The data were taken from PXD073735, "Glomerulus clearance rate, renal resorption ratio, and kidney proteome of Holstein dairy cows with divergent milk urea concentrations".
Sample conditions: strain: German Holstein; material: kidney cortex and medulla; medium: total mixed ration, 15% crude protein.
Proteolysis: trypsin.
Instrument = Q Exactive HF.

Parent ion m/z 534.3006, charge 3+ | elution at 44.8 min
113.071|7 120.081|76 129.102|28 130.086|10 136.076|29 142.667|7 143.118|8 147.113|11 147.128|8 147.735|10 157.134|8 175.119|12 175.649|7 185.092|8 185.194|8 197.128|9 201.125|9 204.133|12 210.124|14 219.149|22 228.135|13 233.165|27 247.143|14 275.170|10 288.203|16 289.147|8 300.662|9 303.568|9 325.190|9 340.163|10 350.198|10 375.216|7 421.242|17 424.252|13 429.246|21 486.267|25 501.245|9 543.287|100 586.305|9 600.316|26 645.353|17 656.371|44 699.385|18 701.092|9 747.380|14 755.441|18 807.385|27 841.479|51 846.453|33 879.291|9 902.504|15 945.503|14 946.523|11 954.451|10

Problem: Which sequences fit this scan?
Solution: M[Oxidation]KPQVVFVLGGPGAGK
How sure: very strong, 99%

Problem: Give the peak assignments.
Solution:
- 543.287: y7
- 120.081: F immonium
- 656.371: y8
- 846.453: b7
- 129.102: y1-18
- 600.316: b5
- 486.267: y6
- 219.149: internal VF-28
- 429.246: y5
- 699.385: b6
- 755.441: y9
- 902.504: y10
- 247.143: internal VF
- 424.252: internal PQVV
- 228.135: internal QV
- 204.133: y2
- 147.113: y1
- 350.198: b6(2+)
- 130.086: y1-17
- 275.170: y3
- 501.245: b4
- 300.662: b5(2+)